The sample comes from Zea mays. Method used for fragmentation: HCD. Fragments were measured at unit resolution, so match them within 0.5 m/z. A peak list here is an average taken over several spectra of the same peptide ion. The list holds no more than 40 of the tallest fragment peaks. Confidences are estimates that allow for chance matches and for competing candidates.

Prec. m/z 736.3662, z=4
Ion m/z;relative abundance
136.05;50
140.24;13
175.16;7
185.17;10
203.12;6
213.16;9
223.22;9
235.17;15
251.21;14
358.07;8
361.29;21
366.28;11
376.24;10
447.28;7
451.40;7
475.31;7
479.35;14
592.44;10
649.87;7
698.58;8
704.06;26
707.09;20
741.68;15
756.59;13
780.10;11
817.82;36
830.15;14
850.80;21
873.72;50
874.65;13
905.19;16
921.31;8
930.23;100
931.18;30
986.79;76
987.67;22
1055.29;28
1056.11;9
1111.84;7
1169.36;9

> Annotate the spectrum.
ion	m/z
immonium Y	136.05
y1+	175.16
a2+	203.12
b2-H2O+	213.16
y2+	361.29
a3+	366.28
b3-H2O+	376.24
b4-H2O+	475.31
y10++	649.87
y17+++	704.06
y11++	707.09
y18+++	741.68
y12++ or y5+	756.59
y19+++	780.10
y20+++	817.82
y13++	830.15
y21+++	850.80
y14++	873.72
y22+++	905.19
y15++	930.23
y16++	986.79
y17++	1055.29
y18++	1111.84
y19++	1169.36

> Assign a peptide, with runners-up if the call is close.
ETYVLDLHILSFVNGAEREEHEWR (prob. 99%)

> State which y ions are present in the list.
y1, y2, y10, y11, y13, y14, y15, y16, y17, y18, y19, y20, y21 and y22.